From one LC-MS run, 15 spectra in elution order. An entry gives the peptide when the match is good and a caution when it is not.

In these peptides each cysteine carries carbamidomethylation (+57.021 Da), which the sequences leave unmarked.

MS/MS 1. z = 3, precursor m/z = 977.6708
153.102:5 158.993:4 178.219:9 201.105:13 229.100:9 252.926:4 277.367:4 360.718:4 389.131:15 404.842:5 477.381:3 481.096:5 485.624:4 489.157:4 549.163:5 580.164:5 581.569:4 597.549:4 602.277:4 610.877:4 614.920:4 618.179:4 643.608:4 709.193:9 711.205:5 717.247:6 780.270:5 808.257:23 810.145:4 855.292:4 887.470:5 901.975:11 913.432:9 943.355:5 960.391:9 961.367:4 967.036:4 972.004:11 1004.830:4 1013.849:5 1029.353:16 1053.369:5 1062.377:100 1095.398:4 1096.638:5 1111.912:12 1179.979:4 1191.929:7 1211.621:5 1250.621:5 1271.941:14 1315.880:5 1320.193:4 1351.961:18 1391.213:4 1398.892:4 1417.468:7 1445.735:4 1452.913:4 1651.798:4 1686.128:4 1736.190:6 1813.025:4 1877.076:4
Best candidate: PMCCCVPACSCSSCGKGGCGSCGCSK (90%)
Precursor mass error: -1.6 ppm
Intensity explained: 57%
Backbone bonds with an ion: 8 of 25
Residues whose order the peaks leave open: A8-K16, G17-K26
Labelled peaks: a2 201.105, b2 229.100, b3 389.131, int(CCC) 481.096, b4 549.163, int(CCCV) 580.164, b5 709.193, a6 780.270, b6 808.257, prec-NH3^3+ 972.004, y19^2+ 1013.849, y10 1029.353, y20-H2O^2+ 1053.369, y20^2+ 1062.377, y21^2+ 1111.912, y22^2+ 1191.929, y23^2+ 1271.941, y24^2+ 1351.961, y25^2+ 1417.468

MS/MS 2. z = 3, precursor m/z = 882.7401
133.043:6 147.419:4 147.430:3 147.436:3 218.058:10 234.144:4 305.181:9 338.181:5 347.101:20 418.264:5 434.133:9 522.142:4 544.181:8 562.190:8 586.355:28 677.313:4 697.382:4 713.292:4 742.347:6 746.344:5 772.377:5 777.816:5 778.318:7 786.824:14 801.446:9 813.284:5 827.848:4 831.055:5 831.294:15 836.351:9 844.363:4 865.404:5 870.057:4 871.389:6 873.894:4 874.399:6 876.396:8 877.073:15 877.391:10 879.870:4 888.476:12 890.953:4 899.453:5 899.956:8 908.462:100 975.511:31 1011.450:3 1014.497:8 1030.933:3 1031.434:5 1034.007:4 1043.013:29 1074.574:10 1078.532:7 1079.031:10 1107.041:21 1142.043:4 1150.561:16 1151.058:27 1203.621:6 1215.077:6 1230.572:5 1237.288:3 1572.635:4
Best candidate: CGESGAGPDPRSNSAEVSSSQPALASK (99%)
Precursor mass error: -0.1 ppm
Intensity explained: 83%
Backbone bonds with an ion: 16 of 26
Residues whose order the peaks leave open: C1-G2, P8-D9, P10-A15, S20-Q21, P22-A23, S26-K27
Labelled peaks: a1 133.043, b2 218.058, y2 234.144, y3 305.181, b3 347.101, y4 418.264, b4 434.133, b6-H2O 544.181, b6 562.190, y6 586.355, y7-NH3 697.382, b15-H2O^2+ 713.292, b16-H2O^2+ 777.816, b16-H2O^2+ iso1 778.318, b16^2+ 786.824, y8 801.446, b9-H2O 813.284, b17-NH3^2+ 827.848, b9 831.294, b17^2+ 836.351, prec-NH3^3+ 877.073, b18^2+ 879.870, y9 888.476, y18-H2O^2+ 899.453, y18-NH3^2+ 899.956, y18^2+ 908.462, y10 975.511, y20^2+ 1014.497, b21^2+ 1030.933, b21^2+ iso1 1031.434, y21-H2O^2+ 1034.007, y21^2+ 1043.013, y11 1074.574, y22^2+ 1078.532, y22^2+ iso1 1079.031, y23^2+ 1107.041, y24-NH3^2+ 1142.043, y24^2+ 1150.561, y24^2+ iso1 1151.058, y12 1203.621, y25^2+ 1215.077, b16 1572.635

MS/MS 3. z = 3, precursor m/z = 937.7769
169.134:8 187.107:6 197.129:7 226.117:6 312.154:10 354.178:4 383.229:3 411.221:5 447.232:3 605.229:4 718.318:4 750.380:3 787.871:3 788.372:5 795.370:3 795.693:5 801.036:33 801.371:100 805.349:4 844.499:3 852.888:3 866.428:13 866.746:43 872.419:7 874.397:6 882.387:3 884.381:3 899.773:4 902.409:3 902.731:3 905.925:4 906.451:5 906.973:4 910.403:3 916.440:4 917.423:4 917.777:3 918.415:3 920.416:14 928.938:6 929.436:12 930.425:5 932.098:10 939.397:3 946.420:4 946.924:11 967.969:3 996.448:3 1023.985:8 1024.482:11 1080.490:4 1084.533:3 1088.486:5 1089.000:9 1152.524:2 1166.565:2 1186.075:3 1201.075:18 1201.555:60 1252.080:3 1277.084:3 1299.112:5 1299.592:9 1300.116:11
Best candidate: DVPVPQQGVGMETCPPQTTARDSQGR (90%)
Precursor mass error: +0.5 ppm
Intensity explained: 17%
Backbone bonds with an ion: 9 of 25
Residues whose order the peaks leave open: D1-V2, G8-V9, G10-E12, T13-D22, S23-R26
Labelled peaks: a2 187.107, b3 312.154, a4 383.229, b4 411.221, y4 447.232, y14^2+ 787.871, y14^2+ iso1 788.372, y8-H2O 872.419, prec-NH3^3+ 932.098, y17^2+ 946.420, y19^2+ 1024.482, y20^2+ 1088.486, y21^2+ 1152.524, y22^2+ 1201.075, y24^2+ 1299.112

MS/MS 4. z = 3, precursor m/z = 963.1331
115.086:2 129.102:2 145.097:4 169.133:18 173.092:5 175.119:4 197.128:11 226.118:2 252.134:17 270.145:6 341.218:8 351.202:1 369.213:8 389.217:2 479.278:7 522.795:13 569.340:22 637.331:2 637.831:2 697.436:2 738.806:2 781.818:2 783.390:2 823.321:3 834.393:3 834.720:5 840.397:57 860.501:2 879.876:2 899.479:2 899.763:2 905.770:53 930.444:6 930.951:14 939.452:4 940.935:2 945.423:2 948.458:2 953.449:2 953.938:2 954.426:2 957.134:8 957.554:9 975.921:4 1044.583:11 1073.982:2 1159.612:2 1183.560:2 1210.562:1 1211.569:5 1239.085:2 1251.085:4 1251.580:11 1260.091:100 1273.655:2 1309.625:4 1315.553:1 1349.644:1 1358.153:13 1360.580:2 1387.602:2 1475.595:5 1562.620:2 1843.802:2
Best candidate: ATPVPGGTYRCYGSFNDSPYKPPVTR (90%)
Precursor mass error: +0.5 ppm
Intensity explained: 72%
Backbone bonds with an ion: 13 of 25
Residues whose order the peaks leave open: G6-F15, P22-T25
Labelled peaks: a2 145.097, int(PV-CO) 169.133, b2 173.092, y1 175.119, int(PV) 197.128, b3-H2O 252.134, b3 270.145, a4 341.218, b4-H2O 351.202, b4 369.213, int(PYK) 389.217, y8^2+ 479.278, y9^2+ 522.795, y5 569.340, y11^2+ 637.331, y11^2+ iso1 637.831, y6 697.436, y7 860.501, y24^3+ 905.770, y25^3+ 939.452, prec-H2O^3+ 957.134, y8 957.554, y9 1044.583, y10 1159.612, y21^2+ 1211.569, y22-H2O^2+ 1251.085, y22-NH3^2+ 1251.580, y22^2+ 1260.091, y11 1273.655, y23^2+ 1309.625, y24-NH3^2+ 1349.644, y24^2+ 1358.153, b17 1843.802

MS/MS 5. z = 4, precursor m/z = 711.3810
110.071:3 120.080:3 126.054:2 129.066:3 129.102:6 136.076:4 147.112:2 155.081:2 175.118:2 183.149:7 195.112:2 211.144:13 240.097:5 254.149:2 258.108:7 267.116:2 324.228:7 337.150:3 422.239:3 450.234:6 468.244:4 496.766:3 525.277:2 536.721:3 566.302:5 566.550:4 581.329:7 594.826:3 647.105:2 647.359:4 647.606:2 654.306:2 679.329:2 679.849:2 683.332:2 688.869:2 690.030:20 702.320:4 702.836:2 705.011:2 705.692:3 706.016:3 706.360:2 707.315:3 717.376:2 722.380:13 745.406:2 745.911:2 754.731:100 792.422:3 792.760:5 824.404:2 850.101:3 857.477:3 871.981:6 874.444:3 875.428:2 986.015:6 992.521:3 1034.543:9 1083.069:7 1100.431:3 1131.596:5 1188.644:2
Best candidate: EQPLLPPPPCPAQPLGRPRSPSPPEK (90%)
Precursor mass error: -0.4 ppm
Intensity explained: 71%
Backbone bonds with an ion: 8 of 25
Residues whose order the peaks leave open: E1-Q2, P3-L4, P9-C10, P11-E25
Labelled peaks: y1-H2O 129.102, y1 147.112, int(PL-CO) 183.149, int(PP) 195.112, int(PL) 211.144, b2-H2O 240.097, b2 258.108, int(PLL) 324.228, b3-H2O 337.150, b4-H2O 450.234, b4 468.244, int(PRSPS) 525.277, b5 581.329, y24^4+ 647.105, y24^4+ iso1 647.359, y24^4+ iso2 647.606, y19^3+ 690.030, y20^3+ 722.380, y21^3+ 754.731, y22^3+ 792.422, y22^3+ iso1 792.760, y16^2+ 857.477, y18^2+ 986.015, y19^2+ 1034.543, y20^2+ 1083.069, y21^2+ 1131.596

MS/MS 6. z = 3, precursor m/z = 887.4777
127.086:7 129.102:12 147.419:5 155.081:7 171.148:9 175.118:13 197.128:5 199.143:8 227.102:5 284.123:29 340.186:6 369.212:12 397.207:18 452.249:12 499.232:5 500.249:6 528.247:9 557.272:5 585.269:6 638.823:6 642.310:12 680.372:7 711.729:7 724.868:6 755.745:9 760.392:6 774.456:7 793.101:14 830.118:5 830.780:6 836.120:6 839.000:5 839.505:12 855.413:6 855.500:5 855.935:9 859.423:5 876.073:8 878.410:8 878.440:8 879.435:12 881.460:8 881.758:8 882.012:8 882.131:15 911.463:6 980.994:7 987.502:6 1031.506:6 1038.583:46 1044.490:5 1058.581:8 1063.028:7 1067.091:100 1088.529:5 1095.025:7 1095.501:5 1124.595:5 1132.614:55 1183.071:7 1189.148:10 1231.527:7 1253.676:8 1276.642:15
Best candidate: GPELMGPSESKPRGTSPLPAGQVLVR (90%)
Precursor mass error: -0.1 ppm
Intensity explained: 60%
Backbone bonds with an ion: 9 of 25
Residues whose order the peaks leave open: G1-P2, P7-E9, S10-K11, P12-L18, P19-V25
Labelled peaks: a2 127.086, b2 155.081, y1 175.118, int(PE) 227.102, b3 284.123, int(PEL) 340.186, a4 369.212, b4 397.207, a5 500.249, b5 528.247, b11^2+ 557.272, b6 585.269, y15^2+ 774.456, y23^3+ 793.101, y24^3+ 836.120, y8 839.505, prec-H2O^3+ 881.460, y17^2+ 882.012, b18^2+ 911.463, y20^2+ 1038.583, y21-NH3^2+ 1058.581, y21^2+ 1067.091, b11-H2O 1095.501, y22^2+ 1132.614, y23^2+ 1189.148, y24^2+ 1253.676

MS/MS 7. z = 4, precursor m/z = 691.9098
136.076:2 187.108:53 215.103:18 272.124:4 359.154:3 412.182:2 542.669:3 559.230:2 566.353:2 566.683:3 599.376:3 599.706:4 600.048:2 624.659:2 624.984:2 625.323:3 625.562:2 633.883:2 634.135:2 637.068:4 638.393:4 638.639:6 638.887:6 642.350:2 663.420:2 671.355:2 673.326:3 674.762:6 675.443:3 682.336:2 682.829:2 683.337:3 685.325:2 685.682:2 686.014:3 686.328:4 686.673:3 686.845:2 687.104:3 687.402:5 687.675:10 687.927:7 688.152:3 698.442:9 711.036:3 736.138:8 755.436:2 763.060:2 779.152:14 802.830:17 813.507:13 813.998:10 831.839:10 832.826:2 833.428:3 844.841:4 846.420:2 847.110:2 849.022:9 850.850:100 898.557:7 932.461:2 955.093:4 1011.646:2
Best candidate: DVGSAELALLVAPGKPRPGKPLPPKTR (90%)
Precursor mass error: -0.8 ppm
Intensity explained: 73%
Backbone bonds with an ion: 12 of 26
Residues whose order the peaks leave open: D1-V2, P13-P23, P24-R27
Labelled peaks: a2 187.108, b2 215.103, b3 272.124, b4 359.154, b5-H2O 412.182, y15^3+ 542.669, b6 559.230, y16^3+ 566.353, y16^3+ iso1 566.683, y17^3+ 599.376, y17^3+ iso1 599.706, y18^3+ 637.068, y12-H2O^2+ 663.420, y19^3+ 674.762, prec-H2O^4+ 687.402, y20^3+ 698.442, y21^3+ 736.138, b23^3+ 755.436, y22^3+ 779.152, y23^3+ 802.830, y15^2+ 813.507, y24^3+ 831.839, y16^2+ 849.022, y25^3+ 850.850, y17^2+ 898.557, y18^2+ 955.093, y19^2+ 1011.646

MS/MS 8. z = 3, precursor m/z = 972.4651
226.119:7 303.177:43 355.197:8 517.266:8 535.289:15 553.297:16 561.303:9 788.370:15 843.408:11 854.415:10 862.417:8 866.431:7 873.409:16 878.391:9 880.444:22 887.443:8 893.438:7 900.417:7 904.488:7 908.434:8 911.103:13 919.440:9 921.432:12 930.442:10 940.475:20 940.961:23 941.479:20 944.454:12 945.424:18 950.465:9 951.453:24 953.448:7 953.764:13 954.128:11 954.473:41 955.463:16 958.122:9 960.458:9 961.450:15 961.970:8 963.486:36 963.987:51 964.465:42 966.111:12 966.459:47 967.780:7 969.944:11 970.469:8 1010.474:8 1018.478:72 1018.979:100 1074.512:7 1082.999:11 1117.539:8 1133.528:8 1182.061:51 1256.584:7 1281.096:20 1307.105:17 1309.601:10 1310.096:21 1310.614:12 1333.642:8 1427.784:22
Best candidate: PSLGPTPTEPPPPYSFRPEEYTGDQR (90%)
Precursor mass error: -1.3 ppm
Intensity explained: 47%
Backbone bonds with an ion: 10 of 25
Residues whose order the peaks leave open: P1-S2, P5-T6, P12-D24, Q25-R26
Labelled peaks: y2 303.177, b4 355.197, b6-H2O 535.289, b6 553.297, b9-H2O 862.417, y23^3+ 873.409, b9 880.444, y24^3+ 911.103, y15^2+ 921.432, y16-NH3^2+ 961.450, prec-H2O^3+ 966.459, y16^2+ 969.944, y17^2+ 1018.478, y17^2+ iso1 1018.979, y18^2+ 1082.999, y19^2+ 1133.528, y20^2+ 1182.061, y22^2+ 1281.096, b24^2+ 1307.105, y23^2+ 1309.601, y23^2+ iso1 1310.096

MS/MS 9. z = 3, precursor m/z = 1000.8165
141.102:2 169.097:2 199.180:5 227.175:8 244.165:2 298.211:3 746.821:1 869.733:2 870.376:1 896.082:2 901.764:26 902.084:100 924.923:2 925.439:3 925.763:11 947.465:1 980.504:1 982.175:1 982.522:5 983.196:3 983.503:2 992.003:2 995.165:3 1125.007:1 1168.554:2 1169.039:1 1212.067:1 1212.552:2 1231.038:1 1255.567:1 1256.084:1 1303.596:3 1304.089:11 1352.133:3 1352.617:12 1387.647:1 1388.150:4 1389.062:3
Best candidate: LLAPPSSSWTLWVAPRCGCCSPLCPK (60%)
Labelled peaks: a2 199.180, b2 227.175, y2 244.165, b3 298.211, y22^2+ 1303.596, y23^2+ 1352.133, y24^2+ 1387.647, y24^2+ iso1 1388.150

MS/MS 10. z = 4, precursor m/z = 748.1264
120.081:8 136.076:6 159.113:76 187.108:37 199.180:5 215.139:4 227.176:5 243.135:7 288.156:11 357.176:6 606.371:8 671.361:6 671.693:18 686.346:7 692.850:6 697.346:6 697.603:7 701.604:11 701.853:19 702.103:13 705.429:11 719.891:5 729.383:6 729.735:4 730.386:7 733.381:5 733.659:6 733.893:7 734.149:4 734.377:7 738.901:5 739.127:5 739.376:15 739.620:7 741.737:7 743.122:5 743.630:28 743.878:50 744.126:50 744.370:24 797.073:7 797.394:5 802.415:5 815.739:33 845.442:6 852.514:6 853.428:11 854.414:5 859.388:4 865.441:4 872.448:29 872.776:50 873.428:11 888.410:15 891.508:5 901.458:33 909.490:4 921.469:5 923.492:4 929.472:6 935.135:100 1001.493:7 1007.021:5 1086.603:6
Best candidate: SVTSGLGYMHCCLNPLLYAFVGVKFR (90%)
Precursor mass error: -1.6 ppm
Intensity explained: 71%
Backbone bonds with an ion: 9 of 25
Residues whose order the peaks leave open: S1-V2, G7-L17, Y18-A19, G22-R26
Labelled peaks: Imm-F 120.081, Imm-Y 136.076, a2 159.113, b2 187.108, int(LL-CO) 199.180, int(LL) 227.176, b3 288.156, b4-H2O 357.176, y5 606.371, y24^4+ 701.604, y24^4+ iso1 701.853, y24^4+ iso2 702.103, y6 705.429, prec-H2O^4+ 743.630, prec-NH3^4+ 743.878, prec-NH3^4+ iso1 744.126, prec-NH3^4+ iso2 744.370, y20^3+ 815.739, y7 852.514, y21^3+ 853.428, y22^3+ 872.448, y22^3+ iso1 872.776, y23^3+ 901.458, y24^3+ 935.135, y9 1086.603

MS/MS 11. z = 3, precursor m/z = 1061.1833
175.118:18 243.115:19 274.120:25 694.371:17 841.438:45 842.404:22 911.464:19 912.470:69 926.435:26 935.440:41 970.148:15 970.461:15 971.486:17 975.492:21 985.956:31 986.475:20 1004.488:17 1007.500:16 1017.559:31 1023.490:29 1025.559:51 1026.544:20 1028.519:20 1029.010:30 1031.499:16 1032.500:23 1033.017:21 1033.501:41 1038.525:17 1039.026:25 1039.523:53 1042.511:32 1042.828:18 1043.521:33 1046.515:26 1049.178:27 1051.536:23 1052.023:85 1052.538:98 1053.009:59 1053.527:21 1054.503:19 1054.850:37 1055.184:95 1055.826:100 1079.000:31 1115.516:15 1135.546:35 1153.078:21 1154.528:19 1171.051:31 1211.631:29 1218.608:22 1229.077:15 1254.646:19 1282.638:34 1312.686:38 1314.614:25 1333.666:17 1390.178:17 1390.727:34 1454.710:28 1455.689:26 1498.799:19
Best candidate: LCENTGAMNLQHDKASVTWIAFFLQMR (99%)
Precursor mass error: -0.8 ppm
Intensity explained: 42%
Backbone bonds with an ion: 16 of 26
Residues whose order the peaks leave open: N4-T5, G6-A7, N9-L10, H12-A15, S16-V17, F23-M26
Labelled peaks: y1 175.118, b2 274.120, y5 694.371, y6 841.438, y7 912.470, b17-H2O^2+ 926.435, b17^2+ 935.440, y16^2+ 975.492, b18^2+ 985.956, y26^3+ 1023.490, y8 1025.559, y17^2+ 1039.523, prec-H2O^3+ 1055.184, b19^2+ 1079.000, b20^2+ 1135.546, y19^2+ 1153.078, b21^2+ 1171.051, y9 1211.631, y20^2+ 1218.608, y22^2+ 1282.638, y10 1312.686, y24^2+ 1390.178, y25^2+ 1454.710, y12 1498.799

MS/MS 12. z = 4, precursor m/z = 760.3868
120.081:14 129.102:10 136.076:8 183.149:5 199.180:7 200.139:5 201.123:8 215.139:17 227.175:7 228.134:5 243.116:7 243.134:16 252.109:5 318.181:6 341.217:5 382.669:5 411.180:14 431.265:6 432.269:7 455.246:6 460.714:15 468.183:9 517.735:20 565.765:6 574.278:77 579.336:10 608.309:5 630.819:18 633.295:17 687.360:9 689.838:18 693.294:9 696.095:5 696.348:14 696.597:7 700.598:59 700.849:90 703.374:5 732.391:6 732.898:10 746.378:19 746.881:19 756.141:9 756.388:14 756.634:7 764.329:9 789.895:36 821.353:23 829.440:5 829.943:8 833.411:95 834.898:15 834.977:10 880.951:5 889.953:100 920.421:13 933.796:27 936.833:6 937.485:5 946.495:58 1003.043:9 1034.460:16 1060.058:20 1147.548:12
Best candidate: NHSEPQAGVNLLLSSLIPEWQSCFRR (99%)
Precursor mass error: -0.4 ppm
Intensity explained: 64%
Backbone bonds with an ion: 14 of 25
Residues whose order the peaks leave open: N1-H2, S3-E4, P5-Q6, P18-R26
Labelled peaks: Imm-F 120.081, int(LL-CO) 199.180, int(NL-CO) 200.139, int(LS) 201.123, int(LL) 227.175, int(NL) 228.134, b2 252.109, int(NLL) 341.217, b7^2+ 382.669, b8^2+ 411.180, b9^2+ 460.714, b4 468.183, b10^2+ 517.735, b11-NH3^2+ 565.765, b11^2+ 574.278, b12^2+ 630.819, y9^2+ 633.295, b13^2+ 687.360, y10^2+ 689.838, b6 693.294, y11^2+ 746.378, y11^2+ iso1 746.881, b7 764.329, y12^2+ 789.895, b8 821.353, y13^2+ 833.411, y14-H2O^2+ 880.951, y14^2+ 889.953, b9 920.421, y15-H2O^2+ 937.485, y15^2+ 946.495, y16^2+ 1003.043, b10 1034.460, y17^2+ 1060.058, b11 1147.548

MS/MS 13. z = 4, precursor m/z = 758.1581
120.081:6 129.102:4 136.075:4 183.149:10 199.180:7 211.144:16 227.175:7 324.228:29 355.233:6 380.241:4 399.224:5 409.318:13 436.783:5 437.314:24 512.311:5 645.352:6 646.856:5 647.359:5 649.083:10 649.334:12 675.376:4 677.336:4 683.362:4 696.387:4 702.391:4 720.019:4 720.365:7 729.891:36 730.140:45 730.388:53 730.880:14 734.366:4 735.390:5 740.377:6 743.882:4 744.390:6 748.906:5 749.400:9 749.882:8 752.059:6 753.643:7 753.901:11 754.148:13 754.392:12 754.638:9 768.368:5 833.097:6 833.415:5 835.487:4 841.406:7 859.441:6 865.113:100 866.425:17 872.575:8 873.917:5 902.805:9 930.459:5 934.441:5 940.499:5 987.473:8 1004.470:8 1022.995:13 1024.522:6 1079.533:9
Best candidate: LPLLPPQILADLENHALFKNDLECQK (90%)
Precursor mass error: -0.8 ppm
Intensity explained: 64%
Backbone bonds with an ion: 8 of 25
Residues whose order the peaks leave open: P5-I8, D11-D21, L22-K26
Labelled peaks: Imm-F 120.081, y1-H2O 129.102, a2 183.149, b2 211.144, b3 324.228, int(QIL) 355.233, a4 409.318, b4 437.314, y5 677.336, y18^3+ 720.019, y25^4+ 729.891, y25^4+ iso1 730.140, y25^4+ iso2 730.388, prec-NH3^4+ 753.901, prec-NH3^4+ iso1 754.148, prec-NH3^4+ iso2 754.392, prec-NH3^4+ iso3 754.638, y22^3+ 865.113, b8 872.575, y23^3+ 902.805, y24^3+ 940.499, y16^2+ 987.473, y17^2+ 1022.995, y18^2+ 1079.533

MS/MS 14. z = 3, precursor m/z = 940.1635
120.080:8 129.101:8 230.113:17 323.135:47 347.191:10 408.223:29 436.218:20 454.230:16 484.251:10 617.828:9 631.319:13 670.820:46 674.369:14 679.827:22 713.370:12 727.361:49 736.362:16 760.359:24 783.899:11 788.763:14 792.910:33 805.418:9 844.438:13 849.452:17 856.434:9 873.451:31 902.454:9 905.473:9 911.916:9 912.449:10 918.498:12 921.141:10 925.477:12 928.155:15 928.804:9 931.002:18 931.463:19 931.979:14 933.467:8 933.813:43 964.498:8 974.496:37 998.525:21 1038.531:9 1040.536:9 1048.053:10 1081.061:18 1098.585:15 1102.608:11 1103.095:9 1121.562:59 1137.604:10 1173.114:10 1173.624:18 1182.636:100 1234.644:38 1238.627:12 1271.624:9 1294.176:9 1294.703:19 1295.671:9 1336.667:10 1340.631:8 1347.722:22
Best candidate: LSSPDDKIASDAASILIFTLEFHAEK (90%)
Precursor mass error: +8.9 ppm
Intensity explained: 48%
Backbone bonds with an ion: 16 of 25
Residues whose order the peaks leave open: P4-D6, K7-I8, A9-A13, A24-E25
Labelled peaks: Imm-F 120.080, y1-H2O 129.101, int(AAS) 230.113, y3 347.191, y4 484.251, y10^2+ 617.828, y5 631.319, b14-H2O^2+ 670.820, y11^2+ 674.369, b14^2+ 679.827, b15-H2O^2+ 727.361, b15^2+ 736.362, y6 760.359, b16-H2O^2+ 783.899, b16^2+ 792.910, y23^3+ 844.438, b17^2+ 849.452, b8 856.434, y7 873.451, y25^3+ 902.454, b19-H2O^2+ 964.498, y8 974.496, y20^2+ 1102.608, y9 1121.562, y10 1234.644, b13 1271.624, b25^2+ 1336.667, b14-H2O 1340.631, y11 1347.722

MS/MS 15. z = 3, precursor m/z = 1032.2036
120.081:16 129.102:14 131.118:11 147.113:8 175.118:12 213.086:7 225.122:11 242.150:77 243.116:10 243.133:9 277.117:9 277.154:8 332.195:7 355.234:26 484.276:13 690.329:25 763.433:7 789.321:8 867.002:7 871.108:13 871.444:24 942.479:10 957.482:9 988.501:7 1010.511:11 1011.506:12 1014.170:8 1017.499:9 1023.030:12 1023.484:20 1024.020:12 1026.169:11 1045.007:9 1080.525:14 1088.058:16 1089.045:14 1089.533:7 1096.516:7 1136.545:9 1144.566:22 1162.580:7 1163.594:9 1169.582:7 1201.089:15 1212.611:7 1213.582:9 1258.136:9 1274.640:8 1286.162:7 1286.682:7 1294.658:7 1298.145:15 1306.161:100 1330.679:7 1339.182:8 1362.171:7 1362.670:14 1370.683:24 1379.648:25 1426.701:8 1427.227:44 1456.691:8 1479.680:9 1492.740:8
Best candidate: LQLEPLLQAMEEQQLGNLEARWEVEK (90%)
Precursor mass error: +2.7 ppm
Intensity explained: 43%
Backbone bonds with an ion: 8 of 25
Residues whose order the peaks leave open: L1-Q2, P5-L6, L7-Q8, M10-L15, G16-E25
Labelled peaks: y1-H2O 129.102, y1 147.113, b2-NH3 225.122, b2 242.150, int(LE) 243.133, b3 355.234, b4 484.276, y17^2+ 1045.007, y18^2+ 1080.525, y20^2+ 1201.089, y22^2+ 1306.161, y11 1330.679, y23-NH3^2+ 1362.171, y23-NH3^2+ iso1 1362.670, y23^2+ 1370.683, y24^2+ 1427.227

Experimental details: Sample conditions: run type: standard. Which fragmentation method? HCD. These are synthetic peptides, not a digest.